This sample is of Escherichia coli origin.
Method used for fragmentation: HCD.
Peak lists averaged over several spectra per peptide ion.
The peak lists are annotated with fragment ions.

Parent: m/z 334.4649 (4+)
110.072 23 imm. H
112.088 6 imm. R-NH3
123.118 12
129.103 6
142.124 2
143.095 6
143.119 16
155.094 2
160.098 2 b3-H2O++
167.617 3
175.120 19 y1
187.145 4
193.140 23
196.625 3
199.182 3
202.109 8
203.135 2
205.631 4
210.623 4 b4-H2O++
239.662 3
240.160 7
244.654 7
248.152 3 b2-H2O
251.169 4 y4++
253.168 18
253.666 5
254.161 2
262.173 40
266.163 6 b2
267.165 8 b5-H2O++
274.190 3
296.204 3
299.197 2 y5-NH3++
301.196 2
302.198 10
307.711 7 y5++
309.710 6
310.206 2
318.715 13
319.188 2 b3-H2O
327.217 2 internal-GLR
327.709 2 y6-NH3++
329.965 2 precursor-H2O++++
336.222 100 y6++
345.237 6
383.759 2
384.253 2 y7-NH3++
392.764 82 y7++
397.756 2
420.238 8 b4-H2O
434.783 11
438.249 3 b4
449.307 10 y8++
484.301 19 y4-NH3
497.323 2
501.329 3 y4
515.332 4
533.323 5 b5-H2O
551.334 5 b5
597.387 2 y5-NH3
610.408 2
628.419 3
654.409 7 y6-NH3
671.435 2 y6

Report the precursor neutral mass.
1333.830 Da, obtained as 4 × (m/z − 1.00728).

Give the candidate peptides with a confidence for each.
1) HKATLLGLGLRR, confident

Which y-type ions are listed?
y1, y4, y5, y6, y7 and y8.

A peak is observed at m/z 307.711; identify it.
The peak at m/z 307.711 comes from y5++, that is, the last 5 residues (LGLRR), charge 2+.

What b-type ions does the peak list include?
b2, b4 and b5.

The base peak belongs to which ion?
Assignment for m/z 336.222: y6++, i.e. the last 6 residues (GLGLRR), charge 2+.